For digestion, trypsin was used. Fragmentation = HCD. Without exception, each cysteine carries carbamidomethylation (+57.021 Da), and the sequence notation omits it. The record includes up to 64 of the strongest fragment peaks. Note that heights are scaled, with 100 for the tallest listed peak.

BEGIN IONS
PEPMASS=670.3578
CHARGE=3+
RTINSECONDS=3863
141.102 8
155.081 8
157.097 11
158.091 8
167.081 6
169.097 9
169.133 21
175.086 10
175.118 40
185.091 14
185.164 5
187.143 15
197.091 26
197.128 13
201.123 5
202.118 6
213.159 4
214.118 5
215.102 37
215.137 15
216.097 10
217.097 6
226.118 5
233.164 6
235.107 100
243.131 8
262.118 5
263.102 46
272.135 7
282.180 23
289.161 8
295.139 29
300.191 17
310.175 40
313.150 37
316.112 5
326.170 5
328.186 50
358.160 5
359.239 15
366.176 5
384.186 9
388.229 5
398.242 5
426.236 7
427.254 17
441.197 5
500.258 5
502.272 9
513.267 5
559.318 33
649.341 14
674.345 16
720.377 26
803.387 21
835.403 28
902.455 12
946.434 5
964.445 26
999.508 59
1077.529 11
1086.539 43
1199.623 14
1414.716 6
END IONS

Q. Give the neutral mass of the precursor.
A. First m/z − 1.00728, then × 3: 2008.052 Da.

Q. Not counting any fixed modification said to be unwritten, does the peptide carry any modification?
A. The answer is yes: acetylation on the N-terminus.

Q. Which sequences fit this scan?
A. [Acetyl]-ATIVAPSQISPVEDAEALR (confidence 99%)

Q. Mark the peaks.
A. y1 = 175.12; y3 = 359.24; y5 = 559.32; y6 = 674.35; y7 = 803.39; y8 = 902.46; y9 = 999.51; y9(2+) = 500.26; y10 = 1086.54; y11 = 1199.62; y13 = 1414.72; b2 = 215.10; b3 = 328.19; b4 = 427.25; y1-NH3 = 158.09; b2-H2O = 197.09; b3-H2O = 310.18; a3 = 300.19; internal-AP-CO = 141.10; internal-PS-CO = 157.10; internal-PS-H2O = 167.08; internal-AP = 169.10; internal-PV-CO = 169.13; internal-PS = 185.09; internal-IV-CO = 185.16; internal-TI-CO = 187.14; internal-PV = 197.13; internal-IS = 201.12; internal-IV = 213.16; internal-TI = 215.14; internal-SQ = 216.10; internal-PSQ-H2O = 295.14; internal-PSQ = 313.15; internal-EDA = 316.11; internal-PVE = 326.17; internal-APSQ = 384.19; internal-PSQI = 426.24; internal-PVED = 441.20; internal-PSQIS = 513.27

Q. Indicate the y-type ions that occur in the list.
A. y1, y3, y5, y6, y7, y8, y9, y10, y11 and y13.

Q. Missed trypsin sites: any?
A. No missed sites.